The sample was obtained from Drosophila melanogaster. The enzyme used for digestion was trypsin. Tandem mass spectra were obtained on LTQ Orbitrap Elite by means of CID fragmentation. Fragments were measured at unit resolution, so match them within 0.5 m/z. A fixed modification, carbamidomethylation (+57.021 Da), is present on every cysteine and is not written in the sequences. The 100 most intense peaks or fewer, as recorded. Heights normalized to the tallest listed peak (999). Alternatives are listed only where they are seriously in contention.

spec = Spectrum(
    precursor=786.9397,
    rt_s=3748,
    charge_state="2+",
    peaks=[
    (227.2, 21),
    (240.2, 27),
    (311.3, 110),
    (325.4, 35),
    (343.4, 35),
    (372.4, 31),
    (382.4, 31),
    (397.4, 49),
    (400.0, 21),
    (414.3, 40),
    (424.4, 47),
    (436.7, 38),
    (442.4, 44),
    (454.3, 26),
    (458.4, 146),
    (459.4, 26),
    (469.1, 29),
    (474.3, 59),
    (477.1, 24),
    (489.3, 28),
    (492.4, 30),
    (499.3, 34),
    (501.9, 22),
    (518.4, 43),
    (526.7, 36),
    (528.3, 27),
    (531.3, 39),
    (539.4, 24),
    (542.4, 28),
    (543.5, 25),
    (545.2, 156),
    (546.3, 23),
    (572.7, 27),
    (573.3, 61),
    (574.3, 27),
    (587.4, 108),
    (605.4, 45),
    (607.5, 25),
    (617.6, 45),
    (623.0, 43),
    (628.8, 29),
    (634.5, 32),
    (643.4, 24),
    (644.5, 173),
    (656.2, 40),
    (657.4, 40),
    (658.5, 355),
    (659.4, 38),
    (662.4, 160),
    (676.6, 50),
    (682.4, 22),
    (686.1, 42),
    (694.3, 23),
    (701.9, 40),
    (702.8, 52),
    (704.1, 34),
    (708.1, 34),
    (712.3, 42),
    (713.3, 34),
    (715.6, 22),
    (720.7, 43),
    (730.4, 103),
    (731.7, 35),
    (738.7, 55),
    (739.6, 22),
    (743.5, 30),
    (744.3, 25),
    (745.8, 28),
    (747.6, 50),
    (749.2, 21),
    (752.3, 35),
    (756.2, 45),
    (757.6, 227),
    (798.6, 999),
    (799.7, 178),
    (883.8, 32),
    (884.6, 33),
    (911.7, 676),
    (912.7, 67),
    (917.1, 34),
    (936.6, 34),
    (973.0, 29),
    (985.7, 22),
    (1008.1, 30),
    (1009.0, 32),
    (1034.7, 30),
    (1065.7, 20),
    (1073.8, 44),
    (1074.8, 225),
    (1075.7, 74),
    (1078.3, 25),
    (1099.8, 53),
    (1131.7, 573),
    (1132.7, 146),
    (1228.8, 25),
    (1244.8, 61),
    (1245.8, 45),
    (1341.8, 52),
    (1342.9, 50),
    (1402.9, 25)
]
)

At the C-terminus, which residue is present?
The residue is arginine (R).

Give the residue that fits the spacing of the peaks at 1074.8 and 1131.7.
The difference is 56.9, which corresponds to glycine (G), residue mass 57.0.

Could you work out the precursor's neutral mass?
The neutral mass is 1571.865 Da, from (m/z − 1.00728) × 2.

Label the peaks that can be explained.
798.6 y(7), 911.7 y(8), 1131.7 y(10), 658.5 y(12) 2+, 757.6 b(8)-H2O, 1074.8 y(9), 799.7 y(7) isotope, 644.5 b(7)-H2O, 662.4 b(7), 458.4 y(4), 1132.7 y(10) isotope, 311.3 b(4)-H2O, 1075.7 y(9) isotope, 912.7 y(8) isotope, 1244.8 y(11), 573.3 y(5), 1341.8 b(13), 1342.9 b(13) isotope, 747.6 a(8), 424.4 b(5)-H2O, 1245.8 y(11) isotope, 442.4 b(5), 414.3 a(5), 499.3 b(6), 240.2 b(3)-H2O, 574.3 y(5) isotope, 459.4 y(4) isotope, 1228.8 b(12), 1402.9 y(13)

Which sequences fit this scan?
AVSALGYLPQDLIGR (prob. 99%)